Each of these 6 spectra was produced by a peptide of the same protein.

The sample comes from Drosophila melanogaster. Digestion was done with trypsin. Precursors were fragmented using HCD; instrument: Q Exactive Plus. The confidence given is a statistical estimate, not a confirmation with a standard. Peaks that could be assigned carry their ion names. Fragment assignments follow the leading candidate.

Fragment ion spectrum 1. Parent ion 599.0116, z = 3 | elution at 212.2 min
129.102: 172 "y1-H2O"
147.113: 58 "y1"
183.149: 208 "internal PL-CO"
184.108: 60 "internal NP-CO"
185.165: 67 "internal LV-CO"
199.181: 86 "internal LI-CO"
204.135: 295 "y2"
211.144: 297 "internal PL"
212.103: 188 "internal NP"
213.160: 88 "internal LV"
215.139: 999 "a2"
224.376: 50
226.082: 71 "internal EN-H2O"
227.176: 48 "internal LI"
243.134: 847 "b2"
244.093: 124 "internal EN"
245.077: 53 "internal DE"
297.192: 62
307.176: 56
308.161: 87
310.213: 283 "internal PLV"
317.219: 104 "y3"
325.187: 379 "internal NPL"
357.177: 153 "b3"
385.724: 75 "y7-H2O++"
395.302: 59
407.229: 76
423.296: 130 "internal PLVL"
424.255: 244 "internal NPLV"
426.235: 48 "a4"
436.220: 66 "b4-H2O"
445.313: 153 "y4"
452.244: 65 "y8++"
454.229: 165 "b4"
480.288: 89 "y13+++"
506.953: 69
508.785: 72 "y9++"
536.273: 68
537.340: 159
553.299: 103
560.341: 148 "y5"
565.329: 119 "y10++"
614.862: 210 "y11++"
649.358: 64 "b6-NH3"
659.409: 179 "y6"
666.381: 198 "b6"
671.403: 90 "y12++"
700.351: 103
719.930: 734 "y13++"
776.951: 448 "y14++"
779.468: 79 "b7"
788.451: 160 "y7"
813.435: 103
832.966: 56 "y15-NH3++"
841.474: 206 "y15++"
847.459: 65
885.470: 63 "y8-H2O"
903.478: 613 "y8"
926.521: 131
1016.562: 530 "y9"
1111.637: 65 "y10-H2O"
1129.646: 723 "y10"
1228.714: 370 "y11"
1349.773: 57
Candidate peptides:
#1 IENPLVLIDEVDKIGK (confident, 99%)

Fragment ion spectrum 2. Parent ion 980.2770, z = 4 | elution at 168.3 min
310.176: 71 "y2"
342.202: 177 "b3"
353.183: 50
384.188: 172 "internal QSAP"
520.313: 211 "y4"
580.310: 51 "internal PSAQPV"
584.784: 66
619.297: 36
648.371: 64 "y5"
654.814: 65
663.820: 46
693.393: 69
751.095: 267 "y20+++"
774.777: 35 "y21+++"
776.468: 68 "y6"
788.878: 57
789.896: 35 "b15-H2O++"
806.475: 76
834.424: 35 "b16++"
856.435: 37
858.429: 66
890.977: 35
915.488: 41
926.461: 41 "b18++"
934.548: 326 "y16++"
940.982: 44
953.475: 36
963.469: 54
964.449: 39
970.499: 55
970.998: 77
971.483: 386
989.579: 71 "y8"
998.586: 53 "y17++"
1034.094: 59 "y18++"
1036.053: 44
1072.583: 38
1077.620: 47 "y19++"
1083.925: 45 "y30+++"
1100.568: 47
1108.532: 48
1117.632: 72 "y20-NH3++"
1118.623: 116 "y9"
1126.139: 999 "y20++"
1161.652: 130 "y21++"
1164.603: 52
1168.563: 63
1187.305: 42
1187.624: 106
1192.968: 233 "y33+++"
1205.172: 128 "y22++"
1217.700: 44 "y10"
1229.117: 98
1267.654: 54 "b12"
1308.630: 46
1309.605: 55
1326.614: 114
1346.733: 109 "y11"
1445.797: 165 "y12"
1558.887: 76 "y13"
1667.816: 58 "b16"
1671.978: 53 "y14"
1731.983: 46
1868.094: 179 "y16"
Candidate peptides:
#1 IVEPETGAKENVNQSAPSAQPVLIVEVENVKQPIYK (confident, 99%)

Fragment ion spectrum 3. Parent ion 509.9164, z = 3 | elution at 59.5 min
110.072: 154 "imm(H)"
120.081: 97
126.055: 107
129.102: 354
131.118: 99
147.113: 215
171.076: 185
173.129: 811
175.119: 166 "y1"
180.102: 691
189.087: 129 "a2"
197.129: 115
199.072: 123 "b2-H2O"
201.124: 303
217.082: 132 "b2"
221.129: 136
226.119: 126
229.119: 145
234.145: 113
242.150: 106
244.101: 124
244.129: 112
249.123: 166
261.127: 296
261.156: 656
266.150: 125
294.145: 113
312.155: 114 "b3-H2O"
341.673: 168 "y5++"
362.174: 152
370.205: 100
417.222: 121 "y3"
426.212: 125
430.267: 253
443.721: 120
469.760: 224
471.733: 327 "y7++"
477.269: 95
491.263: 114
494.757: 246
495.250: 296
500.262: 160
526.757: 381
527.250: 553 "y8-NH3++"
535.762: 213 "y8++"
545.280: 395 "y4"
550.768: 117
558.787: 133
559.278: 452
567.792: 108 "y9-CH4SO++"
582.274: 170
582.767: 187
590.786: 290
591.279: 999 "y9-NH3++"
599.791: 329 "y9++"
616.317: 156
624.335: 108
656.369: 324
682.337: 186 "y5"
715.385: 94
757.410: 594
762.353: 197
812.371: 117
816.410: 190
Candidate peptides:
#1 ESLQQM(ox)LHQNQR (confident, 99%)

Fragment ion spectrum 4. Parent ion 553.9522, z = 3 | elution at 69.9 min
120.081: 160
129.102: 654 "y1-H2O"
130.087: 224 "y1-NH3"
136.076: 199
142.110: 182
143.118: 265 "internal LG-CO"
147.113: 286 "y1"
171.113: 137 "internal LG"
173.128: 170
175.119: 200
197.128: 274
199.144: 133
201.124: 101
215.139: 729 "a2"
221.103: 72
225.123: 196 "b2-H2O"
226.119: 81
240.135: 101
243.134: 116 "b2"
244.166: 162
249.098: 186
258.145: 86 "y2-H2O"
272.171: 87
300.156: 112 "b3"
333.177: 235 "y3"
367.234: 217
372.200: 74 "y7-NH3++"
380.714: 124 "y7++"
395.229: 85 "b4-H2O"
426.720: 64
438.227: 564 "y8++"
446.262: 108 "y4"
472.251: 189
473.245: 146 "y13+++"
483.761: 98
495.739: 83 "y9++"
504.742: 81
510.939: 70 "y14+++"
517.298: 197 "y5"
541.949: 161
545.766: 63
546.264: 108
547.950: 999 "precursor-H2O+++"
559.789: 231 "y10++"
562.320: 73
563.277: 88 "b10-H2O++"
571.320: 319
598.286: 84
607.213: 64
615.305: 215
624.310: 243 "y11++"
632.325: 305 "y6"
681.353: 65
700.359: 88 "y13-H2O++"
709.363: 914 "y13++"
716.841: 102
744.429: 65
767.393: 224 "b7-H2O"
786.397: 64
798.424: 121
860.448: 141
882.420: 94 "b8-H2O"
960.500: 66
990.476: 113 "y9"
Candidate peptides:
#1 ELGIEKDDKDAIGEK (confident, 99%)

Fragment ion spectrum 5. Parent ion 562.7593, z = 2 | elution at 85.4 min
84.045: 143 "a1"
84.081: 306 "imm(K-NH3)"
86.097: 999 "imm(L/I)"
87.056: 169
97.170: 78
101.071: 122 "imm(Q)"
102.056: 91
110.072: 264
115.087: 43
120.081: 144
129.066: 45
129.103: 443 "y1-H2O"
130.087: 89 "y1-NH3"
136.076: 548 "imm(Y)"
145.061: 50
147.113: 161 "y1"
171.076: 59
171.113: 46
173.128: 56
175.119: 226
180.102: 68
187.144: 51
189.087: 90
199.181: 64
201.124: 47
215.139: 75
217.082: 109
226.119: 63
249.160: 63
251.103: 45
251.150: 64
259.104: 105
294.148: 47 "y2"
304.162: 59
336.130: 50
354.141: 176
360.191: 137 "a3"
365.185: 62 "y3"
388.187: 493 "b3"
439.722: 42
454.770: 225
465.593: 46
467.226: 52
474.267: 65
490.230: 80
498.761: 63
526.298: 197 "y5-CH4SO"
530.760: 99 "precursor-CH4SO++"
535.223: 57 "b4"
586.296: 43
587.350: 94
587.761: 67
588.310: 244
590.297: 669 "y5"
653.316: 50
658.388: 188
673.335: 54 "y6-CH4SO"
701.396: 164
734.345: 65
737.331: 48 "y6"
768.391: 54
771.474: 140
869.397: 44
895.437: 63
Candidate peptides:
#1 (pyro)-QYLM(ox)PQAM(ox)K (confident, 99%)

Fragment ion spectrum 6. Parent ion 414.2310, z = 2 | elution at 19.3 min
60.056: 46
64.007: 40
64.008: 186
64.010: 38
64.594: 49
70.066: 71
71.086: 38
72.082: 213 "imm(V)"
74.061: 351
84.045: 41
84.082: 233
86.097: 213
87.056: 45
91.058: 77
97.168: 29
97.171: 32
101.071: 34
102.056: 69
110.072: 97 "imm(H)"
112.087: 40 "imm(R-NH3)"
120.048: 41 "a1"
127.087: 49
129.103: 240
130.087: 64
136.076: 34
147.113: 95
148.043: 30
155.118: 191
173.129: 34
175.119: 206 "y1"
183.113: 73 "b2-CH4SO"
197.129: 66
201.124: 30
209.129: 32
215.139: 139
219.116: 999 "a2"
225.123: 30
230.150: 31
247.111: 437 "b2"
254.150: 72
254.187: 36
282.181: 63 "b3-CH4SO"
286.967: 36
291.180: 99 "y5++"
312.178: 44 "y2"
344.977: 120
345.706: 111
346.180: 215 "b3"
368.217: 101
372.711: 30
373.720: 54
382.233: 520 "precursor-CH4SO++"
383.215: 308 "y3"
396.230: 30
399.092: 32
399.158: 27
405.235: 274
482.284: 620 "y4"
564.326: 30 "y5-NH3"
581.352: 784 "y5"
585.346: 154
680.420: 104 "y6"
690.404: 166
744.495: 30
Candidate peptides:
#1 M(ox)VVVAHR (confident, 99%)

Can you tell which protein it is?
Lon protease homolog, mitochondrial (Lon, Q7KUT2).

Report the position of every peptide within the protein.
MVVVAHR (175-181), IVEPETGAKENVNQSAPSAQPVLIVEVENVKQPIYK (290-325), ESLQQMLHQNQR (353-364), ELGIEKDDKDAIGEK (447-461), IENPLVLIDEVDKIGK (623-638), QYLMPQAMK (713-721).

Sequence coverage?
Sequence coverage: 95/1024 residues, 9%.